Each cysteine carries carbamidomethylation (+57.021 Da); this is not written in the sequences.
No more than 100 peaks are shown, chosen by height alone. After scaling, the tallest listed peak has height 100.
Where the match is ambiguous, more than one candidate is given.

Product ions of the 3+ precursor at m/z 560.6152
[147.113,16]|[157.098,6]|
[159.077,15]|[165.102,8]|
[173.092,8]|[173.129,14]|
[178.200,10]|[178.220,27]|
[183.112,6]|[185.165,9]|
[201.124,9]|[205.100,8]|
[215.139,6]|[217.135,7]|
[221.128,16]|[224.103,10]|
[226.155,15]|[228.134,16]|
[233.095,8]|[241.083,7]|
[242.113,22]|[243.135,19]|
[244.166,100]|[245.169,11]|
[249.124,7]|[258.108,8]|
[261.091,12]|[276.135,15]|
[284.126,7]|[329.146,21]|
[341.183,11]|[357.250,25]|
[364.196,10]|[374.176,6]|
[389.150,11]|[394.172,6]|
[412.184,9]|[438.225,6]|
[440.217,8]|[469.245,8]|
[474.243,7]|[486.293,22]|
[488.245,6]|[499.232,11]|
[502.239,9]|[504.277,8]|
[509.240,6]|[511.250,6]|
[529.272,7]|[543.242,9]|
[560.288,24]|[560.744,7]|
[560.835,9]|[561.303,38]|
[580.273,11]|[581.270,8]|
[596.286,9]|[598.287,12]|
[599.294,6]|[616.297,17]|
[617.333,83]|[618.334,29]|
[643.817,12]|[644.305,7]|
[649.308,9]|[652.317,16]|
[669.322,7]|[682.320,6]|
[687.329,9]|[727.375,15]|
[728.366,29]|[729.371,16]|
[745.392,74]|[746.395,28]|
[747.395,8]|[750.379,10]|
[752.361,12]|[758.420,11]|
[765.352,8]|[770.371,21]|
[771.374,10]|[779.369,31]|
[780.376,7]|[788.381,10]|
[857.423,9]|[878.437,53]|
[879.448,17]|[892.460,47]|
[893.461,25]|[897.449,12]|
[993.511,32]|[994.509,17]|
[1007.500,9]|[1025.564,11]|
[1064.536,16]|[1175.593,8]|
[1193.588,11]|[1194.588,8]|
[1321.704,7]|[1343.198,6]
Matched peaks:
244.166 y2
617.333 y5
745.392 y6
892.460 y7
993.511 y8
618.334 y5 iso1
728.366 y6-NH3
746.395 y6 iso1
893.461 y7 iso1
357.250 y3
242.113 b3-H2O
486.293 y4
770.371 b8-H2O
329.146 int QEA
243.135 int EL
994.509 y8 iso1
616.297 b6
729.371 y6-NH3 iso1
147.113 y1
228.134 int VQ
1064.536 y9
652.317 y11-H2O(2+)
221.128 int TF-CO
226.155 y2-H2O
727.375 y6-H2O
276.135 int FQ
159.077 b2
173.129 int TV-CO
261.091 int ME
598.287 b6-H2O
1193.588 y10
245.169 y2 iso1
341.183 b4-H2O
389.150 int QME
364.196 y6-H2O(2+)
771.374 b8-H2O iso1
788.381 b8
201.124 int TV
687.329 b7
233.095 int ME-CO
1194.588 y10 iso1
258.108 int QE
747.395 y6 iso2
173.092 int AT
469.245 b5-H2O
249.124 int TF
669.322 b7-H2O
474.243 y12(3+)
183.112 int TV-H2O
215.139 int EL-CO
438.225 y7-NH3(2+)
599.294 b6-H2O iso1
374.176 int MEL
Potential peptides:
- ASTVQEATFQMELPK - 0.99
Monoisotopic mass: 1678.8236 Da | Mass error: +0.1 ppm | Stretches of unproven order: A1-S2, V4-Q5

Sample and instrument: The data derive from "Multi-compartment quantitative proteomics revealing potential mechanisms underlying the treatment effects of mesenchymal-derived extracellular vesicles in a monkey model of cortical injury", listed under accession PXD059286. Sample: Macaca mulatta. Proteins were cut into peptides with trypsin. MS/MS on Orbitrap Fusion Lumos, fragmentation by HCD.